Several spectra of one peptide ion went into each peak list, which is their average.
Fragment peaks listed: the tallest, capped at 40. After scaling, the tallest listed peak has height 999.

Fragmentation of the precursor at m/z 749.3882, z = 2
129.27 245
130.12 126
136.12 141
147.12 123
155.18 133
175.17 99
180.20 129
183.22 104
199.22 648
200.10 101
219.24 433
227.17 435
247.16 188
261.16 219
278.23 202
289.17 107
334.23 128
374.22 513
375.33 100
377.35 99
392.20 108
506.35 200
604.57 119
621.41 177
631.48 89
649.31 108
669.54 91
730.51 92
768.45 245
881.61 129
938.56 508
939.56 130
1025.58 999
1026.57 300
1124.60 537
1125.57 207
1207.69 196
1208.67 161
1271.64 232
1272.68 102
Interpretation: IIM[+15.9949]VSGLFDEVMK 99%
Mods: oxidation on M3 | Elemental formula: C67H112N14O20S2 | Intensity explained: 72% | Backbone bonds with an ion: 11 of 12 | Order not shown by the fragments: none
Explained peaks:
129.27 245 y1-H2O
130.12 126 n/a
136.12 141 n/a
147.12 123 y1
155.18 133 n/a
175.17 99 n/a
180.20 129 n/a
183.22 104 n/a
199.22 648 a2
200.10 101 n/a
219.24 433 n/a
227.17 435 b2
247.16 188 n/a
261.16 219 y2-NH3
278.23 202 y2
289.17 107 n/a
334.23 128 n/a
374.22 513 b3
375.33 100 b3 isotope
377.35 99 y3
392.20 108 n/a
506.35 200 y4
604.57 119 n/a
621.41 177 y5
631.48 89 n/a
649.31 108 n/a
669.54 91 n/a
730.51 92 b7
768.45 245 y6
881.61 129 y7
938.56 508 y8
939.56 130 y8 isotope
1025.58 999 y9
1026.57 300 y9 isotope
1124.60 537 y10
1125.57 207 y10 isotope
1207.69 196 n/a
1208.67 161 n/a
1271.64 232 y11
1272.68 102 y11 isotope

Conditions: Sample organism: Zea mays. Fragmentation was done with HCD. The fragment scans are low resolution (about ±0.5 m/z).